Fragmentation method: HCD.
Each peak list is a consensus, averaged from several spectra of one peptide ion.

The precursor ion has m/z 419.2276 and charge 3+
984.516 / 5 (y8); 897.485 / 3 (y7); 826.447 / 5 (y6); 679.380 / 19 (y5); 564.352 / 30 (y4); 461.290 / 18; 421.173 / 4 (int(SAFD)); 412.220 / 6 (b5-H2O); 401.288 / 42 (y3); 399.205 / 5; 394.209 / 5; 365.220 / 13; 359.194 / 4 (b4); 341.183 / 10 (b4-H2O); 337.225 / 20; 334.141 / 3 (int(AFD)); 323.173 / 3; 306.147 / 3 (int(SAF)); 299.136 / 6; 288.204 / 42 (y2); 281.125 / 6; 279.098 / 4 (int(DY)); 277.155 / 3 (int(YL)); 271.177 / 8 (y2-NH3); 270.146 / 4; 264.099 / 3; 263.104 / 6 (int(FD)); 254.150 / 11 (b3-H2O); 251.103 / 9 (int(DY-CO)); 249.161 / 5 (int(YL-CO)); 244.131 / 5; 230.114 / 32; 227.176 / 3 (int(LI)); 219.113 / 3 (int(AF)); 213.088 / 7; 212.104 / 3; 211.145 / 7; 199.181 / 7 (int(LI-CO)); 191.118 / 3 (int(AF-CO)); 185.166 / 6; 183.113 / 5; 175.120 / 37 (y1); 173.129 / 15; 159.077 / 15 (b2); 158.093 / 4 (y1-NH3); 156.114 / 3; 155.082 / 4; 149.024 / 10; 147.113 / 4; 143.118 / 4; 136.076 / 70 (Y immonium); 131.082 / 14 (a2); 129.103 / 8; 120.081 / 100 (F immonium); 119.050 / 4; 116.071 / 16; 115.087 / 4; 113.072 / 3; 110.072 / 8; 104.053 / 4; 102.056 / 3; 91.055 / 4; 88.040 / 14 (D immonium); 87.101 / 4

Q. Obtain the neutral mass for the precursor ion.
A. A neutral mass of 1254.661 Da follows from (m/z − 1.00728) × 3.

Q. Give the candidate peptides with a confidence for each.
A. ASLSAFDYLIR
Confidence in the match: 99%
Alternative assignments: none found

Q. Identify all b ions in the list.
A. b2 and b4.

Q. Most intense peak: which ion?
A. The peak at m/z 120.081 comes from F immonium, that is, the immonium ion of phenylalanine.

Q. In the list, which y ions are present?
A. y1, y2, y3, y4, y5, y6, y7 and y8.